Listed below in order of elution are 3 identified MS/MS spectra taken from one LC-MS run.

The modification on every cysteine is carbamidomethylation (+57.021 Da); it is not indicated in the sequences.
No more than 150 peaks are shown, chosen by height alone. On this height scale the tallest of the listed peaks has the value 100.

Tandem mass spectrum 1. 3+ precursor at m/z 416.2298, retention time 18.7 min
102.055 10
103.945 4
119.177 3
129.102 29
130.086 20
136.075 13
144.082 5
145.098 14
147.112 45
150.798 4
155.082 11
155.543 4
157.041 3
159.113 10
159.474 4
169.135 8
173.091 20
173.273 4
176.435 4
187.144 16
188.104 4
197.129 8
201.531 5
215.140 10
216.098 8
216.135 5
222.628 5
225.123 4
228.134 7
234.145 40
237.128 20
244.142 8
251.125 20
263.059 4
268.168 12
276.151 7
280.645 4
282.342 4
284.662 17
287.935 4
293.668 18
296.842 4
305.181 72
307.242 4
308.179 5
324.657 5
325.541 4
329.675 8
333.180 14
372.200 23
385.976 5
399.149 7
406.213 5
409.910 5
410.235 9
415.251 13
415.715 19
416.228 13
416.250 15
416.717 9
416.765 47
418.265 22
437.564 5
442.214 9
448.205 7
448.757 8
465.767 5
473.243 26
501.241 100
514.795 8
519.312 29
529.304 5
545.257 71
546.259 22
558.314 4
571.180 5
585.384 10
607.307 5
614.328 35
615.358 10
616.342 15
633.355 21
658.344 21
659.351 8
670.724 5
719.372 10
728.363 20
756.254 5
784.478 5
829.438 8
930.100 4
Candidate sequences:
#1 SRQELNTIASK, probability 99%
Mods: none; Mass error: -0.1 ppm; Protein: Integrin alpha-M (ITGAM, P11215)
Fragment matches:
- immonium E, 102.055
- y1-H2O, 129.102
- y1-NH3, 130.086
- y1, 147.112
- internal TI-CO, 187.144
- internal NT-CO, 188.104
- internal TI-H2O, 197.129
- internal TI, 215.140
- internal NT, 216.098
- y2-H2O, 216.135
- internal LN, 228.134
- y2, 234.145
- b2, 244.142
- b4^2, 251.125
- y3, 305.181
- y6-H2O^2, 308.179
- b3, 372.200
- parent^3, 416.228
- y4, 418.265
- a4, 473.243
- b4, 501.241
- y5, 519.312
- b5, 614.328
- y6, 633.355
- b6, 728.363

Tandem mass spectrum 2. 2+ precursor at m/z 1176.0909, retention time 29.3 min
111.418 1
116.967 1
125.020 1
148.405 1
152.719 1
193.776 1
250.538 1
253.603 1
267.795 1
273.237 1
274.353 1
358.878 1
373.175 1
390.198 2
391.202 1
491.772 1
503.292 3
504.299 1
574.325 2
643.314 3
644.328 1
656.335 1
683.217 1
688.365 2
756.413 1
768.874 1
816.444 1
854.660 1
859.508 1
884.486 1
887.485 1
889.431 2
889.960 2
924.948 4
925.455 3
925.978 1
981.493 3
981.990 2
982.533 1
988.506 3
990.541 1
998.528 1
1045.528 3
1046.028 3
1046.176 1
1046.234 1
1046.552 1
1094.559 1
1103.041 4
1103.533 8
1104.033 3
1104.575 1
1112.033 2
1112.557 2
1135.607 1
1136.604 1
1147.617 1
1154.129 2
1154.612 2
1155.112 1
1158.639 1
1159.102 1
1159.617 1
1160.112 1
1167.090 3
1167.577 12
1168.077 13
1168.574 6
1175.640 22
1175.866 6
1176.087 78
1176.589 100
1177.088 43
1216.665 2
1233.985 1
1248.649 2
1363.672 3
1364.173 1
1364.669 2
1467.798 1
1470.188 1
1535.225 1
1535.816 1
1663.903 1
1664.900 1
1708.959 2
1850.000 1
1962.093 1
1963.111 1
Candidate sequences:
#1 TAQRADLQNHLDTAQNALQDK, probability 99%
Mods: none; Mass error: +2.0 ppm; Protein: Early endosome antigen 1 (EEA1, Q15075)
Fragment matches:
- y3-NH3, 373.175
- y3, 390.198
- y3 M+1, 391.202
- y4, 503.292
- y4 M+1, 504.299
- y5, 574.325
- b6, 643.314
- y6, 688.365
- b7, 756.413
- b16^2, 889.431
- b17^2, 924.948
- b17^2 M+1, 925.455
- b18^2, 981.493
- b18^2 M+1, 981.990
- y9, 988.506
- b19^2, 1045.528
- b19^2 M+1, 1046.028
- b20^2, 1103.041
- y10, 1103.533
- parent-H2O^2, 1167.090
- parent-NH3^2, 1167.577
- parent-NH3^2 M+1, 1168.077
- parent-NH3^2 M+2, 1168.574
- parent^2, 1176.087
- parent^2 M+1, 1176.589
- parent^2 M+2, 1177.088
- b11, 1248.649
- b12, 1363.672
- b12 M+1, 1364.669

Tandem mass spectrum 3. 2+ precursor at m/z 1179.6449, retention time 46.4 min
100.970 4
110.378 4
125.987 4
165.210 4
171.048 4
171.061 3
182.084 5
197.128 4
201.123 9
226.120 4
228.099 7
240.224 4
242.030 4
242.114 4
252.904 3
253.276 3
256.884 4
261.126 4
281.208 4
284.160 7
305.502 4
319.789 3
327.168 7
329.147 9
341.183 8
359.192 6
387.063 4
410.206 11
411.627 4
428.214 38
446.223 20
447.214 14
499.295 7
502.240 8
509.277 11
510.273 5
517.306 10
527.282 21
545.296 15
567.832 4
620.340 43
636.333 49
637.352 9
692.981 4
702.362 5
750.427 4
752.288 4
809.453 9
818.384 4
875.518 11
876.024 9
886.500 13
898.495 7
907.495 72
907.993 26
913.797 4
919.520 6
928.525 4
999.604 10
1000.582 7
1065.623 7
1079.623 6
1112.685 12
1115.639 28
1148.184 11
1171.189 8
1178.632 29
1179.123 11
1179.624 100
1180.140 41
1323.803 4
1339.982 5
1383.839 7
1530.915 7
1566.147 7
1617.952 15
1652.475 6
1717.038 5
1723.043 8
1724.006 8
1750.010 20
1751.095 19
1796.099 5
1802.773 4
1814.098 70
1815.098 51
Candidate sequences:
#1 VTTGSVPVSM[Oxidation]ATVIIHIPQYTK, probability 90%
Mods: oxidation on M10; Mass error: +3.7 ppm; Protein: Integrin alpha-2 (ITGA2, P17301)
Fragment matches:
- b2, 201.123
- b3-H2O, 284.160
- b4-H2O, 341.183
- b4, 359.192
- b5-H2O, 428.214
- b5, 446.223
- b6-H2O, 527.282
- b6, 545.296
- y5, 636.333
- y16-H2O^2, 898.495
- y16^2, 907.495
- y16^2 M+1, 907.993

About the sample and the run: The origin of the sample is Homo sapiens. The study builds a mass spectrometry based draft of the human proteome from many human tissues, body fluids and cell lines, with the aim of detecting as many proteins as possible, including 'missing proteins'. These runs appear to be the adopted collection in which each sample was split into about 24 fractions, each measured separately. The proteins were cleaved with trypsin. Fragmentation mode: HCD.